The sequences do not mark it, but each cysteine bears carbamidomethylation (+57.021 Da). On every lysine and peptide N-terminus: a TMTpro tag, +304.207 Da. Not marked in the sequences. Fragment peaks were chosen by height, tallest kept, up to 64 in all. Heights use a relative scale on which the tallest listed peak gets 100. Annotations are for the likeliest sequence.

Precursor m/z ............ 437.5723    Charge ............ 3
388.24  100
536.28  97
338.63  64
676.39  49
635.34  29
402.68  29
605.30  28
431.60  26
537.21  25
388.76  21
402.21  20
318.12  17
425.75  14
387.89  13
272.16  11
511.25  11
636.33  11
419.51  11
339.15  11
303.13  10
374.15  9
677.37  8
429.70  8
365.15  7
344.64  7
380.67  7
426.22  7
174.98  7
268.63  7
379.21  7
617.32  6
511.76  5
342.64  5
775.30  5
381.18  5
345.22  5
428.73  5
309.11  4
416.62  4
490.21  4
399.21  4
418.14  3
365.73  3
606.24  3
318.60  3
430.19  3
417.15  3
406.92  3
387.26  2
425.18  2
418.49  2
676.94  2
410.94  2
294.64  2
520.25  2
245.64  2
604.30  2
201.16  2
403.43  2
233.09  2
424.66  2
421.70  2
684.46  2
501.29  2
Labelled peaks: y2 +PR (272.16); y4 +TY (536.28); y4^2+ (268.63); y5 +V (635.34); y5^2+ (318.12); b2 +GQ (490.21); b3 +D (605.30); b3^2+ (303.13); b4 +A (676.39); b4^2+ (338.63); b5^2+ +V (388.24); y5-18 (617.32); y7-18^2+ (402.21); b7-18^2+ (511.25); precursor-18^3+ (431.60); y4 13C (537.21); b3 13C (606.24); y5 13C (636.33)
Candidate: GQDAVTYPR
Confidence in the match: very high, 99%
Runners-up: nothing close
Formula: C51[13C]7H92N14[15N]2O18
Mass error: -0.0 ppm
Matched intensity: 67%
Cleavages seen: 5 of 8
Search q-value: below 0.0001
Protein match: Putative secreted protein (KY5_2480, A0A291Q7H2)
Protein positions: 150-158
Neutral mass: 1309.695 Da

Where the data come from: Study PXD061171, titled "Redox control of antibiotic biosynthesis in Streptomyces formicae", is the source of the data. Sample from Streptomyces formicae. Conditions of this sample: material: whole-cell biomass; medium: SFM agar; time: 5 days growth. Proteolysis was carried out with trypsin. The peptide ions were fragmented by CID; the mass spectrometer was Orbitrap Eclipse. Fragments were measured at unit resolution, so match them within 0.5 m/z.